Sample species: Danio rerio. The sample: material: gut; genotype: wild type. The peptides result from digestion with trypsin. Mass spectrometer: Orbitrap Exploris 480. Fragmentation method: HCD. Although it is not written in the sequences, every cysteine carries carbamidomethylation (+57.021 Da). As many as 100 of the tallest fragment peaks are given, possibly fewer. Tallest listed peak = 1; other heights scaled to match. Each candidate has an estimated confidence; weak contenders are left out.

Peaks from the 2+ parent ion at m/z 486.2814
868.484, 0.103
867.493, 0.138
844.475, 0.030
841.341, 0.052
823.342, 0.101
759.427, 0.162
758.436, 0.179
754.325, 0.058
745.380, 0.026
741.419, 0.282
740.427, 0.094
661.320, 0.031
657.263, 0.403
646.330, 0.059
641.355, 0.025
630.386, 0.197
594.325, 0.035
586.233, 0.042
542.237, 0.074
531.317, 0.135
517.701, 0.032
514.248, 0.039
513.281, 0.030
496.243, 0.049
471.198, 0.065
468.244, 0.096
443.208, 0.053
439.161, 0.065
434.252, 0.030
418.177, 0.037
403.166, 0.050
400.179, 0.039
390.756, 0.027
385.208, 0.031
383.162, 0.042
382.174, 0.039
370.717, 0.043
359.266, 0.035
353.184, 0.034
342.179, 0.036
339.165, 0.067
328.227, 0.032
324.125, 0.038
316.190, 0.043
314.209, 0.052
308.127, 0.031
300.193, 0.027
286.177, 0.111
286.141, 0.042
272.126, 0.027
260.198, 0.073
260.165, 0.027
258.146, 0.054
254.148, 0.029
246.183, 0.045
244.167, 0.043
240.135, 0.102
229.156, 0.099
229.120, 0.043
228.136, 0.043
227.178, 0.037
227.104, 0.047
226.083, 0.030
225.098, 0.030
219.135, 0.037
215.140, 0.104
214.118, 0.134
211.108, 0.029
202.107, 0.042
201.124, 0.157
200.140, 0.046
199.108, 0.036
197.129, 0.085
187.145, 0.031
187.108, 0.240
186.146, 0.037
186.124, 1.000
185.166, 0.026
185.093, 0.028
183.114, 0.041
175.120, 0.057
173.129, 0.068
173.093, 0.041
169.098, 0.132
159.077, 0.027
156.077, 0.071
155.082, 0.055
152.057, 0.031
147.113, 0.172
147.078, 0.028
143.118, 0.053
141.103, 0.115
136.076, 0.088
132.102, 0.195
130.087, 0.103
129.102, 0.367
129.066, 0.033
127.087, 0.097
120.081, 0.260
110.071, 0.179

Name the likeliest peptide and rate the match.
NVQVGDIVK
Match confidence: very high

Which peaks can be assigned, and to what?
mz,ion
129.102,y(1)-H2O
130.087,y(1)-NH3
147.113,y(1)
186.124,a(2)
214.118,b(2)
229.156,y(2)-NH3
246.183,y(2)
272.126,int(VGD)
286.141,int(GDI)
342.179,b(3)
359.266,y(3)
370.717,y(7)-H2O++
385.208,int(VGDI)
531.317,y(5)
630.386,y(6)
740.427,y(7)-H2O
741.419,y(7)-NH3
758.436,y(7)